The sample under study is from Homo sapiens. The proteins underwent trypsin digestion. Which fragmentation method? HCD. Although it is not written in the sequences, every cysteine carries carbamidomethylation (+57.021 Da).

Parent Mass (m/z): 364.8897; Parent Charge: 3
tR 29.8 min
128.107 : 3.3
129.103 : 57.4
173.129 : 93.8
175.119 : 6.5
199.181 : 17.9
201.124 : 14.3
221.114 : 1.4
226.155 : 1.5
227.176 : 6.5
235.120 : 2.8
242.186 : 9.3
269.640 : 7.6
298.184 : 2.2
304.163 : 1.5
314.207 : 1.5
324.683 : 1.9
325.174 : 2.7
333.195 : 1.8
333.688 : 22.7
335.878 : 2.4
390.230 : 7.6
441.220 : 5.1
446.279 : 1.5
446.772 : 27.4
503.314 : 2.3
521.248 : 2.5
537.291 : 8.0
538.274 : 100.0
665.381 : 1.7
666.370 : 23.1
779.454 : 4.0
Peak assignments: y1 +R (175.119); y2 +Q(deam) (304.163); y3 +H (441.220); y3++ (221.114); y4 +P (538.274); y4++ (269.640); y5 +K (666.370); y5++ (333.688); y6 +L (779.454); y6++ (390.230); y7++ +L (446.772); y7+++ (298.184); y8++ +L (503.314); y8+++ (335.878); b2 +SL (201.124); b3 +L (314.207); y4-NH3 (521.248); y5-NH3++ (325.174); a2 (173.129); int LL-CO (199.181); int KP (226.155); int LL (227.176); int PH (235.120); int LK (242.186)
Best match: SLLLKPHQ(deam)R (confident, 99%)
Modified residues: deamidation on Q8
Elemental formula: C49H85N15O13
Calculated monoisotopic mass: 1091.6451 Da
Precursor mass error: +2.0 ppm
Explained intensity: 83%
From protein: Serine/threonine-protein kinase PLK1 (PLK1, P53350)